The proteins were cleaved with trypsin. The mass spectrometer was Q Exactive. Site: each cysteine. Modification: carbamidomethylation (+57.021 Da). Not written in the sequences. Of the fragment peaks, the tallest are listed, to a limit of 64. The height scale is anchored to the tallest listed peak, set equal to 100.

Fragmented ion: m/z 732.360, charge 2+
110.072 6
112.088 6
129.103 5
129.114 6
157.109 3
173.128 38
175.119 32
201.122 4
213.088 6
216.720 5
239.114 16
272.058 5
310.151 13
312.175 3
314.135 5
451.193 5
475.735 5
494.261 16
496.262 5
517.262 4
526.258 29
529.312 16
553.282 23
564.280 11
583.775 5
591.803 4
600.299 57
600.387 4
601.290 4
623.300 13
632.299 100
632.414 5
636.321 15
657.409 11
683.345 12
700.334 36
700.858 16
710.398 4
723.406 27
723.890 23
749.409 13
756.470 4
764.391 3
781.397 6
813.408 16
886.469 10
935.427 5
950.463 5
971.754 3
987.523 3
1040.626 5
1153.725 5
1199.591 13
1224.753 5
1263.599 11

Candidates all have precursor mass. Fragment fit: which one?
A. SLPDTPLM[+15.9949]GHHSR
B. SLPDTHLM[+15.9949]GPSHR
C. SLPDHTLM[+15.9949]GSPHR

Choice B, SLPDTHLM[+15.9949]GPSHR.

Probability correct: 99%
Explained peaks: immonium H at 110.07, immonium R-NH3 at 112.09, immonium R at 129.11, y1-H2O at 157.11, a2 at 173.13, y1 at 175.12, b2 at 201.12, int. PD at 213.09, int. TH at 239.11, y2 at 312.18, int. PDT at 314.14, int. PDTH at 451.19, y8(2+) at 475.74, y9-CH4SO(2+) at 494.26, y4 at 496.26, y9-H2O(2+) at 517.26, y9(2+) at 526.26, y5 at 553.28, int. PDTHL at 564.28, y10(2+) at 583.78, y11-CH4SO(2+) at 600.30, y11-H2O(2+) at 623.30, y11(2+) at 632.30, y6-CH4SO at 636.32, y7-CH4SO at 749.41, b7 at 764.39, y7 at 813.41, y8-CH4SO at 886.47, y8 at 950.46, y11-CH4SO at 1199.59, y11 at 1263.60